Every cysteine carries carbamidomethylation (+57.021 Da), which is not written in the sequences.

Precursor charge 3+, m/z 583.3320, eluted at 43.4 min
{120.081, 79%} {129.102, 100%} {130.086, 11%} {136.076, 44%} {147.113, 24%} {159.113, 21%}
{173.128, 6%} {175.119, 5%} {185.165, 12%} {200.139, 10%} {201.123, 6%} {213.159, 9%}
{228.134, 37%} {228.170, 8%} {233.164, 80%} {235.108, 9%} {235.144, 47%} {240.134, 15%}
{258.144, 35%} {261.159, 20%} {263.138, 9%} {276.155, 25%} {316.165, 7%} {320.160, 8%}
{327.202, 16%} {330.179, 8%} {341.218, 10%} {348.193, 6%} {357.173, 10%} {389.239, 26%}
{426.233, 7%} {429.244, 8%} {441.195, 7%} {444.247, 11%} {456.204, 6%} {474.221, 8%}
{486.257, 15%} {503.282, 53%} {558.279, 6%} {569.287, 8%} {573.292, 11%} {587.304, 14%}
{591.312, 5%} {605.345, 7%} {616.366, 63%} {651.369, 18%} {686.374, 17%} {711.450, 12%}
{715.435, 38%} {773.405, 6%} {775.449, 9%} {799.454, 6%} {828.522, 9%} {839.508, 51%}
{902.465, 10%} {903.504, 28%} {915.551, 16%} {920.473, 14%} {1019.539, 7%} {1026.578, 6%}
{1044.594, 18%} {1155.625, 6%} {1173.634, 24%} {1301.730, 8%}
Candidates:
1) IFSVKEESLVINLEK (confidence 99%)
Monoisotopic mass: 1746.9768 Da
Measured neutral mass: 1746.974 Da
Stretches of unproven order: I1-F2
Labelled peaks: 120.081 immonium F | 129.102 y1-H2O | 130.086 y1-NH3 | 147.113 y1 | 173.128 int. SL-CO | 185.165 int. LV-CO | 200.139 int. IN-CO | 201.123 int. SL | 213.159 int. LV | 228.134 int. IN | 228.170 int. VK | 233.164 a2 | 235.108 int. FS | 258.144 y2-H2O | 261.159 b2 | 276.155 y2 | 327.202 int. VIN | 330.179 b3-H2O | 341.218 int. INL | 348.193 b3 | 389.239 y3 | 444.247 int. SVKE | 474.221 int. KEES | 486.257 y4-NH3 | 503.282 y4 | 616.366 y5 | 651.369 y11^2 | 715.435 y6 | 828.522 y7 | 902.465 b8-H2O | 915.551 y8 | 920.473 b8 | 1026.578 y9-H2O | 1044.594 y9 | 1155.625 y10-H2O | 1173.634 y10 | 1301.730 y11

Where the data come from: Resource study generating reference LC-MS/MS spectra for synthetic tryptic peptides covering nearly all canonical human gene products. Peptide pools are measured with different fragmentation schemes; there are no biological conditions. Conditions of this sample: run type: standard. The method of fragmentation was HCD. No biological sample was used; the peptides were synthesised.